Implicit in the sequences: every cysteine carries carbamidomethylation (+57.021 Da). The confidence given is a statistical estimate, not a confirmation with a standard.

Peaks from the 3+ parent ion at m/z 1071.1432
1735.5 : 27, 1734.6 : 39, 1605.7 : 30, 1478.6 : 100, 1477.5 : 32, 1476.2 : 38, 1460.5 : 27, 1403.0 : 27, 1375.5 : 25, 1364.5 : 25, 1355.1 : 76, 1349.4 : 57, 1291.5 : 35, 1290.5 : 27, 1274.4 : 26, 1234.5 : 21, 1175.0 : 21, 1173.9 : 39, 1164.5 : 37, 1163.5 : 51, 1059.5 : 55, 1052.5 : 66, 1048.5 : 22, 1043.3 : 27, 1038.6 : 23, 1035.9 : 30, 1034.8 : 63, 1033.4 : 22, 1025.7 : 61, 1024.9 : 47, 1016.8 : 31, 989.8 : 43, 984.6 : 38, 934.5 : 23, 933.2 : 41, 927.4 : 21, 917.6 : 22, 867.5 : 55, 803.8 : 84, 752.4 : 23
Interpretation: TAEHQGQDPESLALEQENADDTEAELQDK
Reliability: high, 99%
Competing matches: n/a
Modifications: none | Matched intensity: 44% | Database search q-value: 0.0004 | Species: Ceratopteris richardii
Marked peaks:
752.4 b7
803.8 b15^2 or y14^2
933.2 y8
989.8 b18^2
1016.8 y18^2
1024.9 b19^2
1048.5 y9
1163.5 y10
1164.5 y10+i
1234.5 y11
1290.5 b24^2
1355.1 b25^2
1364.5 b13
1403.0 b26-H2O^2 or b26-NH3^2
1460.5 y13-NH3
1477.5 y13
1605.7 y14
1734.6 y15 or b16

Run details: Sample organism: Ceratopteris richardii. The sample: run type: fraction series; material: frond extract; extract: native extract, size exclusion chromatography. The proteins underwent trypsin digestion. Spectra from Orbitrap Fusion. Fragment tolerance: 0.5 m/z.